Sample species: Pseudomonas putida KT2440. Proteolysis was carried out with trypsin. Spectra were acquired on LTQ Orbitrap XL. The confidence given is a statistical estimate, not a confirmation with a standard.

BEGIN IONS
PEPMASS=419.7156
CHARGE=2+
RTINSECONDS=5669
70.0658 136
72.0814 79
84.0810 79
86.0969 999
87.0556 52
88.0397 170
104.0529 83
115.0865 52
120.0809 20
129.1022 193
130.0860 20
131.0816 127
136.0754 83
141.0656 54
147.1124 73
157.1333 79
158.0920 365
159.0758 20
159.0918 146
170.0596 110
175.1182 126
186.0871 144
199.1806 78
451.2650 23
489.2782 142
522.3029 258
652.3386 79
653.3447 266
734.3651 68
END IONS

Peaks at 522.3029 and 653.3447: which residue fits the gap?
Observed difference: 131.0418. Matching residue: methionine (M). Residue mass: 131.0405.

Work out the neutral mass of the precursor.
Neutral mass: 837.417 Da; formula: (m/z − 1.00728) × 2.

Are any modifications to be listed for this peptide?
None to report.

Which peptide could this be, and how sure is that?
NAMAYLR
Certainty: 95%
Alternative assignments: nothing close

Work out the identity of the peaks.
86.0969	imm(L/I)
87.0556	a1
104.0529	imm(M)
136.0754	imm(Y)
158.0920	a2
175.1182	y1
186.0871	b2
451.2650	y3
522.3029	y4
653.3447	y5

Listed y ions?
y1, y3, y4 and y5.